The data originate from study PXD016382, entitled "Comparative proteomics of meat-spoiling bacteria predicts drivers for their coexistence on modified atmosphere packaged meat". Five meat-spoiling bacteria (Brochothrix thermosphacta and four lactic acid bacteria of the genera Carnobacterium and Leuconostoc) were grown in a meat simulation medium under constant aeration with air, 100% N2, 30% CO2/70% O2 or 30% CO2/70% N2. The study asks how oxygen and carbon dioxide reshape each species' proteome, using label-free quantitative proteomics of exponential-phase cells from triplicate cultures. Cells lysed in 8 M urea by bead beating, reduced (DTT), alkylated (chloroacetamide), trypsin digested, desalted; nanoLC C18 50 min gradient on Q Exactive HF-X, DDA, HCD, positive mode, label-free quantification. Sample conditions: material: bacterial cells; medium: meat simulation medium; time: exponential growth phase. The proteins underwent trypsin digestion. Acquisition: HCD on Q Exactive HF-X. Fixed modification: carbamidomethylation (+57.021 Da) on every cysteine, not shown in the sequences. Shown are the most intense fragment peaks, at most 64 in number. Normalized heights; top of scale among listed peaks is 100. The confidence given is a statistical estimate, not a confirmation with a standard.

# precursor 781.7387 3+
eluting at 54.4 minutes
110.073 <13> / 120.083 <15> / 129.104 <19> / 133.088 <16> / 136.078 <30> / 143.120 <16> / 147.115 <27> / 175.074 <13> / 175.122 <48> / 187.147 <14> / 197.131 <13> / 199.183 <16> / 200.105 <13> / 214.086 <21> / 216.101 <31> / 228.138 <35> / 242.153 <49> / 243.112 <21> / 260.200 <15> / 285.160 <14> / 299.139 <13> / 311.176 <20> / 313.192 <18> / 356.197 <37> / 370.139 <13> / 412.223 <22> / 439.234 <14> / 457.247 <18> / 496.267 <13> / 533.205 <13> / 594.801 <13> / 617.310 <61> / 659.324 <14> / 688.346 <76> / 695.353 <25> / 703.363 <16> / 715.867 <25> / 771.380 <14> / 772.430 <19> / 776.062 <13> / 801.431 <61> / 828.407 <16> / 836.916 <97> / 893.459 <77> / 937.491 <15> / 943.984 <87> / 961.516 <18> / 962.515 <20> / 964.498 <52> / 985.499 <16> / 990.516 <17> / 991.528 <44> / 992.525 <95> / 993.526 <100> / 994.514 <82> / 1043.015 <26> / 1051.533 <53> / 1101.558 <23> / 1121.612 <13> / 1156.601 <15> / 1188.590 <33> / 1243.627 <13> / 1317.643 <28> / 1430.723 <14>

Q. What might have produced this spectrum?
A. {"AGLNTTINQLESHYLAGGNVDR": "99%"}

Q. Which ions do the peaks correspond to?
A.
m/z 175.122: y1
m/z 617.310: y6
m/z 688.346: y7
m/z 801.431: y8
m/z 964.498: y9
m/z 1101.558: y10
m/z 1188.590: y11
m/z 594.801: y11++
m/z 1317.643: y12
m/z 659.324: y12++
m/z 1430.723: y13
m/z 715.867: y13++
m/z 836.916: y15++
m/z 893.459: y16++
m/z 943.984: y17++
m/z 994.514: y18++
m/z 1051.533: y19++
m/z 242.153: b3
m/z 356.197: b4
m/z 457.247: b5
m/z 771.380: y14-NH3++
m/z 828.407: y15-NH3++
m/z 985.499: y18-H2O++
m/z 1043.015: y19-NH3++
m/z 439.234: b5-H2O
m/z 776.062: p-NH3+++
m/z 216.101: NT internal
m/z 228.138: LN internal
m/z 243.112: NQ internal
m/z 285.160: GLN internal
m/z 110.073: Imm-H
m/z 136.078: Imm-Y

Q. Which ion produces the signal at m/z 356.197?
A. Peak at m/z 356.197, assigned b4: the first 4 residues (AGLN), charge 1+.

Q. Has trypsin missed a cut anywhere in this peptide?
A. None present.

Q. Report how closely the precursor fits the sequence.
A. By calculation the m/z is 781.7278, which means an error of +14.0 ppm.